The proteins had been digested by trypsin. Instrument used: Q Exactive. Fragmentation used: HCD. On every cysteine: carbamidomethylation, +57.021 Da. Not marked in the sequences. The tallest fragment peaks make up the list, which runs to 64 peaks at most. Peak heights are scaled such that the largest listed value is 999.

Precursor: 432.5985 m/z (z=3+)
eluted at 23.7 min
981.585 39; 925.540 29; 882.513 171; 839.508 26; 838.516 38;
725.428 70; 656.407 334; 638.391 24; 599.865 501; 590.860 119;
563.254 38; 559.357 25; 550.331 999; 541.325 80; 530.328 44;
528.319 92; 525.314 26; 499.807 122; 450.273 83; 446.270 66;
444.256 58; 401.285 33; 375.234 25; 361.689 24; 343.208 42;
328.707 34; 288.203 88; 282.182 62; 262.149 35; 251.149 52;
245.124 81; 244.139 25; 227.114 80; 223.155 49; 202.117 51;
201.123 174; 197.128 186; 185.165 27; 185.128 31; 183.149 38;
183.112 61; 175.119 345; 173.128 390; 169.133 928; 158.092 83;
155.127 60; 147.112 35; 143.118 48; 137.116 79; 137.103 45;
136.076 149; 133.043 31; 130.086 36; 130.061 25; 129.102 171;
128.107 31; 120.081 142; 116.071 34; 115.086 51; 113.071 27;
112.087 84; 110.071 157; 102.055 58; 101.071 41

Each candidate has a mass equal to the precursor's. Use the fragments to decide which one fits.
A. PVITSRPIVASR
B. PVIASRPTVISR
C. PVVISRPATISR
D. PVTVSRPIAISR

Answer: D, PVTVSRPIAISR. The counts of b and y ions that match are 5 for A, 6 for B, 7 for C and 12 for D.

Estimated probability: 0.99
Annotated peaks: 112.087 [immonium R-NH3], 158.092 [y1-NH3], 169.133 [a2], 173.128 [VT-CO internal], 175.119 [y1], 183.112 [VT-H2O internal], 185.128 [IA internal], 197.128 [b2], 201.123 [VT internal], 244.139 [y2-H2O], 245.124 [y2-NH3], 262.149 [y2], 282.182 [PIA internal], 328.707 [y6++], 343.208 [VSR internal], 375.234 [y3], 444.256 [TVSR internal], 446.270 [y4], 450.273 [y8++], 499.807 [y9++], 541.325 [y10-H2O++], 550.331 [y10++], 559.357 [y5], 590.860 [y11-H2O++], 599.865 [y11++], 638.391 [y6-H2O], 656.407 [y6], 882.513 [y8-NH3], 981.585 [y9-NH3]